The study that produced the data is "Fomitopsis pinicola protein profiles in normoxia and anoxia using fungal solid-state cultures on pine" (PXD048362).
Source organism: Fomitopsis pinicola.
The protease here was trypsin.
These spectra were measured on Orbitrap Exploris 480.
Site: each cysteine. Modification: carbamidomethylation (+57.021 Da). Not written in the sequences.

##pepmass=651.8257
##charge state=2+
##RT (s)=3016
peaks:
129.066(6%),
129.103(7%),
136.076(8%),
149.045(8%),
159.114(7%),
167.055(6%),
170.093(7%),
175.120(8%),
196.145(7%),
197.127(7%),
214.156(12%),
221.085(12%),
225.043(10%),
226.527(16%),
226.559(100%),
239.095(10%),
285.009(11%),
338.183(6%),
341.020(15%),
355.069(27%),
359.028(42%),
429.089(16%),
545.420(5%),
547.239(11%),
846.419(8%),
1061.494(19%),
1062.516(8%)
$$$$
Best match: QISQWLENER
Match confidence: strong, 90%
Formula: C56H87N17O19
Theoretical neutral mass: 1301.6364 Da
Mass error: +0.3 ppm
Intensity explained: 15%
Backbone bonds with an ion: 4 of 9
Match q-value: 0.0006
Observed mass: 1301.637 Da
Residues the ladder does not order: Q1-I2, S3-Q4, W5-L6, E7-E9
Fragment annotation: 175.120 [y1], 214.156 [a2], 547.239 [y4], 846.419 [y6], 1061.494 [y8]